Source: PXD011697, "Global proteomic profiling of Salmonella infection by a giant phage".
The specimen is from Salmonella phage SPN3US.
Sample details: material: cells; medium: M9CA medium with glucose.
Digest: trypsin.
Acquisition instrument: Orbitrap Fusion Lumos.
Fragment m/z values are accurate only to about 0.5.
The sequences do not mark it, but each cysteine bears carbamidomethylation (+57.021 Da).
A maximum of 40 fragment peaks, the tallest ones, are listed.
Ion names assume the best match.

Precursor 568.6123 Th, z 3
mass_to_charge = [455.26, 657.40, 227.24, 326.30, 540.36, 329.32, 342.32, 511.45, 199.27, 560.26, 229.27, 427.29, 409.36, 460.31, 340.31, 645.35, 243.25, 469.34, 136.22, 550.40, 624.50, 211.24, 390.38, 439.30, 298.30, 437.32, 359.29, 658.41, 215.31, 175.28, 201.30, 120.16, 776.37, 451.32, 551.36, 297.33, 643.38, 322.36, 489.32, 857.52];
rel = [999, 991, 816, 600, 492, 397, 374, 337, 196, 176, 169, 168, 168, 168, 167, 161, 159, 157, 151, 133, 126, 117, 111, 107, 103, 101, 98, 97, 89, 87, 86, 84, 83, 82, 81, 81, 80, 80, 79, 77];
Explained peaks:
175.28 y_1
489.32 y_3
560.26 y_4
657.40 y_5
329.32 y_5^2
857.52 y_7
645.35 b_6
776.37 b_7
658.41 y_5 isotope
Putative IDs:
1. AAIEEMMASLPAQWR (secure, 99%)
Precursor error: -1.2 ppm | Cleavages seen: 7 of 14 | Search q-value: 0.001